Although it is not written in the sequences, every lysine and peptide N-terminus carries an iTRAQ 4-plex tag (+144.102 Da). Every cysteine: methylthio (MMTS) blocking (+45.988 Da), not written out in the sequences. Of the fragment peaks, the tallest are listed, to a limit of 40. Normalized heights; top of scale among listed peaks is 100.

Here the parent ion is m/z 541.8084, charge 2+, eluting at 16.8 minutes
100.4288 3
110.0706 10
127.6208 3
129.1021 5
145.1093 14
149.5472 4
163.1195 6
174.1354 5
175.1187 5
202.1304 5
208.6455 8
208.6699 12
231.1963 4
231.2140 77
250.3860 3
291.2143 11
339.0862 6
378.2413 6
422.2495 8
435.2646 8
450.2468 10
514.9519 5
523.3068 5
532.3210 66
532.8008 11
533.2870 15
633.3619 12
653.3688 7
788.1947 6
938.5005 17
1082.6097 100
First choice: GTFTPGSK 0.99
Chemical formula: C43[13C]6H79N11[15N]2O14 | Bond coverage: 6 of 7 | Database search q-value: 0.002 | Measured neutral mass: 1081.602 Da | Specificity: one end was not made by the enzyme | Residues the ladder does not order: T2-F3
Fragment annotation: y1 291.21, y2 378.24, y3 435.26, y4 532.32, y5 633.36, b1 202.13, b3 450.25, a1 174.14, a3 422.25, p-18(2+) 532.80, p-17(2+) 533.29, p 1082.61, cleaved tag 145.11

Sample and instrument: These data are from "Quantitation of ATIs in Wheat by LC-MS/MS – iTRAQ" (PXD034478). The study covers Triticum aestivum and Triticum turgidum subsp. durum. Experimental condition: material: wholemeal flour (grain); extract: total extractable protein (50% 1-propanol, Tris-HCl, DTT), tryptic peptides; itraq mix: control cultivar (114, 116) and ATI-silenced line (115, 117). The protein sample was treated with trypsin for digestion. What were the spectra measured on? Q Exactive HF.